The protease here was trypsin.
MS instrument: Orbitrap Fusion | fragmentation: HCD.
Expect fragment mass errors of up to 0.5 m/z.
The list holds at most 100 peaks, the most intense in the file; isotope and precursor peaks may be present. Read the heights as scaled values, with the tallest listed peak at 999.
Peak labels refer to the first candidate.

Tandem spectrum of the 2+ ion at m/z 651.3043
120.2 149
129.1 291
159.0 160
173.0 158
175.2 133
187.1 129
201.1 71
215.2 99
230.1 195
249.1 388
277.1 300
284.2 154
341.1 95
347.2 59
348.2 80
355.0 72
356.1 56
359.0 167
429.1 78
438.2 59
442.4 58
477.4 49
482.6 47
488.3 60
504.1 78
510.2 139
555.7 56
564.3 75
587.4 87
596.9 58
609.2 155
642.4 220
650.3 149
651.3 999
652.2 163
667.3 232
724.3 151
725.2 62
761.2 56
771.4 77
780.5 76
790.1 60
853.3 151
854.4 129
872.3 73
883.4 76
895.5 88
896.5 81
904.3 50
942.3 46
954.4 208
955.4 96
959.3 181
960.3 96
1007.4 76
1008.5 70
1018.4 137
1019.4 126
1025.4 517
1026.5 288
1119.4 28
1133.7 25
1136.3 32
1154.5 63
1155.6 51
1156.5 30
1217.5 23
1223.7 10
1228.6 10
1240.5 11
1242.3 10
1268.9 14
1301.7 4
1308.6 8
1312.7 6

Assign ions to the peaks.
175.2: y(1) | 347.2: y(3) | 510.2: y(4) | 609.2: y(5) | 724.3: y(6) | 853.3: y(7) | 954.4: y(8) | 1025.4: y(9) | 1154.5: y(10) | 277.1: b(2) | 348.2: b(3) | 955.4: b(8) | 1007.4: y(9)-H2O | 249.1: a(2) | 642.4: precursor-H2O^2 | 725.2: y(6) 13C | 1026.5: y(9) 13C | 1155.6: y(10) 13C

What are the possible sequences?
* FEATEDVYTAR (99%)

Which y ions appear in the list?
y1, y3, y4, y5, y6, y7, y8, y9 and y10.

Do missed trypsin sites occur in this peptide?
None were missed.

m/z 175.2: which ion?
m/z 175.2: y(1), the last residue (R), charge 1+.

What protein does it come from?
DCC-interacting protein 13-alpha (appl1.L, Q6P9I3), residues 161 to 171; number of other genes with the same peptide: 3.